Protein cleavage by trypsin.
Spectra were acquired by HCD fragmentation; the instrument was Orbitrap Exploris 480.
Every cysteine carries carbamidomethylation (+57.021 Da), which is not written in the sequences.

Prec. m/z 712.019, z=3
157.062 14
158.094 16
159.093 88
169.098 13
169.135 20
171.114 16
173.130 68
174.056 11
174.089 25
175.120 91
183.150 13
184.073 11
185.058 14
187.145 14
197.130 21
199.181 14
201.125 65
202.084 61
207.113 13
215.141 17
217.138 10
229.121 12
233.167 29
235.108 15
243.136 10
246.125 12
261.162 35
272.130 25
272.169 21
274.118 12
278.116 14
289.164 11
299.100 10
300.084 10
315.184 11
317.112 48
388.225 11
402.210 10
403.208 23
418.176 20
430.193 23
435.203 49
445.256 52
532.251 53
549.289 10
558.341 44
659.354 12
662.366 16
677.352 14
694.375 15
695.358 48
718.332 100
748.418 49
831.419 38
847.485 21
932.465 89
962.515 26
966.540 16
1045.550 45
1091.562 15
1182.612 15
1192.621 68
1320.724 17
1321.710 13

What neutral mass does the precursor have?
Subtract 1.00728 from the m/z and multiply the result by 3: 2133.035 Da.

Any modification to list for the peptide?
Yes, this peptide carries oxidation to kynurenine on W14.

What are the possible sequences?
SLAYMLSDAGYDVW[Trp->Kynurenin]LGNVR
Est. probability: 90%

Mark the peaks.
y1-NH3 158.094
W immonium 159.093
a2 173.130
y1 175.120
b2 201.125
y4 445.256
y5 558.341
y6 748.418
y7 847.485
y8 962.515
y10 1182.612